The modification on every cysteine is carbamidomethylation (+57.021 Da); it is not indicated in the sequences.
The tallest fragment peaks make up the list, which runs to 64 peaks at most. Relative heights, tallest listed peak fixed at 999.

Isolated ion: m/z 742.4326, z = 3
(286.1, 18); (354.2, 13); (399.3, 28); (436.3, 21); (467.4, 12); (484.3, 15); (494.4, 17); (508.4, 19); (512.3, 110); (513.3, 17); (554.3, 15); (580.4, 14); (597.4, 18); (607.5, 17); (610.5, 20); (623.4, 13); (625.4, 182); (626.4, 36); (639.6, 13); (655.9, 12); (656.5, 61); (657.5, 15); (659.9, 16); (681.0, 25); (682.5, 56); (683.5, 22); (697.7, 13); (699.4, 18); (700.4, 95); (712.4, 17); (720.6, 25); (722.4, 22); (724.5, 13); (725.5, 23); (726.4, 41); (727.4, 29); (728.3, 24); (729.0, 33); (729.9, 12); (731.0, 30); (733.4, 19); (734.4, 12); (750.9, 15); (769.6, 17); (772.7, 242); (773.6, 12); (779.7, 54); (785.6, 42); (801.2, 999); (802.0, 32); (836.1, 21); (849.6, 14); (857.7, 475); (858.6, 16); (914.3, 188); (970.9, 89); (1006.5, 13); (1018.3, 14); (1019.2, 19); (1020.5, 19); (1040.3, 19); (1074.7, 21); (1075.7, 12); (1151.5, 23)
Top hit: ADVLLLGPQVRYMLPQLK(carb)K
Assignment confidence: 80%
Could also be: nothing close
Observed mass: 2224.276 Da
Peak assignments: 656.5 y5, 772.7 y12++, 801.2 y13++ +G, 857.7 y14++ +L, 914.3 y15++ +L, 970.9 y16++ +L, 399.3 b4, 512.3 b5 +L, 625.4 b6 +L, 682.5 b7 +G, 779.7 b8 +P, 729.0 b13++, 785.6 b14++ +L, 513.3 b5 isotope, 626.4 b6 isotope, 657.5 y5 isotope, 683.5 b7 isotope

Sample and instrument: Source species: Bacillus subtilis subsp. subtilis str. 168. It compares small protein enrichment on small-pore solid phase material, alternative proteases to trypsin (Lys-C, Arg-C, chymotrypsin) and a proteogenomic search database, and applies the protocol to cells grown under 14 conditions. Recorded for this sample: strain: 168 trp+; material: cells; extract: Lys-C digest; method: LTQ Orbitrap Elite, CID. The protease here was trypsin. Peptide fragmentation: CID. Low-resolution MS/MS; allow 0.5 m/z on fragment masses.